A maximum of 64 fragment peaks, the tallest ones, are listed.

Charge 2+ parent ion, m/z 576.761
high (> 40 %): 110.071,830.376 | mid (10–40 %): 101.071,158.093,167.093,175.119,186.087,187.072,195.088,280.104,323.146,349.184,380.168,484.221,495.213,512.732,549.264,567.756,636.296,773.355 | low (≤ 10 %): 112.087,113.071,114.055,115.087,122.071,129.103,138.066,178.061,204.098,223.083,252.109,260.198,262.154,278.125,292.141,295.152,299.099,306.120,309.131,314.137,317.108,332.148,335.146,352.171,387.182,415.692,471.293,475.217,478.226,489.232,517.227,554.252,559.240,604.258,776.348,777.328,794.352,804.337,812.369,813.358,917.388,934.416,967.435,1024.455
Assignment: (cam)-AGHGHSAESSR, probable
Calculated mass: 1151.5068 Da
Protein: Filaggrin (FLG, P20930)
Order not fixed by the main ion series: none
Fragment assignments: a1 = 101.071 | imm. H = 110.071 | imm. R-NH3 = 112.087 | a2 = 158.093 | GH-CO internal = 167.093 | y1 = 175.119 | b2 = 186.087 | GH internal = 195.088 | GHG internal = 252.109 | y2 = 262.154 | a3 = 295.152 | b3 = 323.146 | HGH internal = 332.148 | y3 = 349.184 | a4 = 352.171 | b4 = 380.168 | y7++ = 387.182 | y8++ = 415.692 | y9-H2O++ = 475.217 | y4 = 478.226 | y9++ = 484.221 | a5 = 489.232 | y10++ = 512.732 | b5 = 517.227 | y5 = 549.264 | precursor-H2O++ = 567.756 | b6 = 604.258 | y6 = 636.296 | y7 = 773.355 | a8 = 776.348 | b8 = 804.337 | y8-H2O = 812.369 | y8 = 830.376 | y9 = 967.435 | y10 = 1024.455

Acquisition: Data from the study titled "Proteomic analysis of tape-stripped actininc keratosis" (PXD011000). The sample under study is from Homo sapiens. Sample conditions: material: skin stratum corneum (tape strip); clinical group: actinic keratosis lesion. The digest was prepared with trypsin. The measurements used Q Exactive as the mass spectrometer and HCD for fragmentation.